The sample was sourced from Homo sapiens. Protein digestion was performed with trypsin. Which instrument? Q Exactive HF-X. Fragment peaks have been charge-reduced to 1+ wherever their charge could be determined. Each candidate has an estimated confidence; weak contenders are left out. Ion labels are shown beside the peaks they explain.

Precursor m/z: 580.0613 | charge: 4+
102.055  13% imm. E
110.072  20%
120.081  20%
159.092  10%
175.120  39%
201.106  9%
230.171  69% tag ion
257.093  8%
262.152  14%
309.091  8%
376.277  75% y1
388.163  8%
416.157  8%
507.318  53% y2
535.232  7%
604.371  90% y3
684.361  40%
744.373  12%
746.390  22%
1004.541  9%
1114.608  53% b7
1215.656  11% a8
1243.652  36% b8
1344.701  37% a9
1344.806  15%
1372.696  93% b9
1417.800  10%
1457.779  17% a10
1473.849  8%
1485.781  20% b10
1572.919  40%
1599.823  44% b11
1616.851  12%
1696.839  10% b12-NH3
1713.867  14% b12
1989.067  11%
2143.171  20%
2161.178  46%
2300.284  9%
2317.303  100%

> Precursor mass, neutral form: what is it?
2316.216 Da; that is (m/z − 1.00728) times 4.

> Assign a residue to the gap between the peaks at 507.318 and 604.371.
It works out to 97.053, which fits proline (P) (residue mass 97.053).

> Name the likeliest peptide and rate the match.
VQK[TMT6plex]EREDEELNNPMK[TMT6plex]
Chance of being right: 99%
Could also be: nothing close

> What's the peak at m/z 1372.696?
The signal at m/z 1372.696 is annotated b9: the first 9 residues (VQKEREDEE), charge 1+.